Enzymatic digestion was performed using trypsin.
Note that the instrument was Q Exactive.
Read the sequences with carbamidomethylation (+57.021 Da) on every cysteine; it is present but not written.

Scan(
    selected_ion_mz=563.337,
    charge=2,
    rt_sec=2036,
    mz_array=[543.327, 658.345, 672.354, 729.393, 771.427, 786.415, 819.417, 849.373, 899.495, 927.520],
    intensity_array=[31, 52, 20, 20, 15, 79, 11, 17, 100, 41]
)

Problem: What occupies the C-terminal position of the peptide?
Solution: Arginine (R)

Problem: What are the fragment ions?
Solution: 543.33 y5; 729.39 y7 +AD; 786.42 y8 +G; 899.50 y9 +L

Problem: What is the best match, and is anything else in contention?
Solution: LILGADSPAIR
Match probability: 99%

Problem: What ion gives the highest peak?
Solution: You are looking at y9 at m/z 899.495, which corresponds to the last 9 residues (LGADSPAIR), charge 1+.

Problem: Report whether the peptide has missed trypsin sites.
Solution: No.